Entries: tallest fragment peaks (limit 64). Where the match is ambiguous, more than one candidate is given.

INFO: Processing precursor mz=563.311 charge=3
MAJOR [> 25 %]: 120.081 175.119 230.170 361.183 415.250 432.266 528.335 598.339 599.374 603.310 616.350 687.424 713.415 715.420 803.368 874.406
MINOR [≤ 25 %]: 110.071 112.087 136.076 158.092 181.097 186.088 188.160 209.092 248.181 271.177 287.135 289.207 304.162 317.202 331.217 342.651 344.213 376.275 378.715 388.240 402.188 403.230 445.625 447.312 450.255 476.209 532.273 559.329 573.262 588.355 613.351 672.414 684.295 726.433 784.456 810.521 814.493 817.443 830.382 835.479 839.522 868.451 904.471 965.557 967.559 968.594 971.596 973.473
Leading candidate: [TMT6plex]-NAIANASTLAEVER, very strong
Modified residues: a TMT 6/10/11-plex tag on the N-terminus
Theoretical neutral mass: 1686.9104 Da
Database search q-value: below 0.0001
Organism: Rattus norvegicus
Observed mass: 1686.911 Da
Explained peaks: 112.087 -> R-NH3 immonium, 158.092 -> y1-NH3, 175.119 -> y1, 230.170 -> cleaved tag, 287.135 -> y2-NH3, 304.162 -> y2, 344.213 -> b1, 403.230 -> y3, 415.250 -> b2, 528.335 -> b3, 532.273 -> y4, 599.374 -> b4, 603.310 -> y5, 713.415 -> b5, 784.456 -> b6, 817.443 -> y7, 904.471 -> y8

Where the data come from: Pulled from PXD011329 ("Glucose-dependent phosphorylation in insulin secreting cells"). Origin (species): Rattus norvegicus. Recorded for this sample: strain: INS-1E; material: cell lysate; medium: Krebs-Ringer bicarbonate HEPES buffer; multiplexed conditions: high glucose 16.7 mM and low glucose 2.5 mM at 5, 30 and 60 min. The proteins were cleaved with trypsin. Which instrument? LTQ Orbitrap Elite.